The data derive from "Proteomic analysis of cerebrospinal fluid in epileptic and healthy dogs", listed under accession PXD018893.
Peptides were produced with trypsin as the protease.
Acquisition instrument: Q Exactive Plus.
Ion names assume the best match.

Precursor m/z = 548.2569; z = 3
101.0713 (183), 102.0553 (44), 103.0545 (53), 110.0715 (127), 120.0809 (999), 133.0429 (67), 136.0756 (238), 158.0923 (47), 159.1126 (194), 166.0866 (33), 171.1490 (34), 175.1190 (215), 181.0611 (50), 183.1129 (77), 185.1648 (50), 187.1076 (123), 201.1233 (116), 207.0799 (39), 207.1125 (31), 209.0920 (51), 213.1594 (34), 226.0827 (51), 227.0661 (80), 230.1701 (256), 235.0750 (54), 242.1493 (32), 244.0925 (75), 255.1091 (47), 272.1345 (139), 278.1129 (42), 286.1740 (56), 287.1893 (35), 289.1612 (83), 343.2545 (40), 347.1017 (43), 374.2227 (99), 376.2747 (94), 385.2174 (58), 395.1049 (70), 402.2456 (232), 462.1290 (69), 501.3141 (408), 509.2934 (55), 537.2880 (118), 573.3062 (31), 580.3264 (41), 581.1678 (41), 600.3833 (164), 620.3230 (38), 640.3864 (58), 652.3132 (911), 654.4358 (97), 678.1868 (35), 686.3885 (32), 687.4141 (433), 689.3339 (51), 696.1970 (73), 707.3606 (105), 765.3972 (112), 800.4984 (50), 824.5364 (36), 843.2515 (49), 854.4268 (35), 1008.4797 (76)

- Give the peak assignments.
  175.1190 y1; 289.1612 y2; 402.2456 y3; 501.3141 y4; 600.3833 y5; 687.4141 y6; 800.4984 y7; 235.0750 b2; 395.1049 b3; 581.1678 b5; 696.1970 b6; 158.0923 y1-NH3; 272.1345 y2-NH3; 385.2174 y3-NH3; 678.1868 b6-H2O; 207.0799 a2; 159.1126 internal-SV-CO; 183.1129 internal-LS-H2O; 185.1648 internal-VL-CO; 187.1076 internal-SV; 201.1233 internal-LS; 213.1594 internal-VL; 286.1740 internal-SVV; 347.1017 internal-C[Carbamidomethyl]AD; 462.1290 internal-C[Carbamidomethyl]ADD; 120.0809 imm. F; 133.0429 imm. C(cam)

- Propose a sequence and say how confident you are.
  M[Oxidation]SC[Carbamidomethyl]ADDFLSVVLNR
Est. probability: 99%
Other possibilities: none close

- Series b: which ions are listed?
  b2, b3, b5 and b6.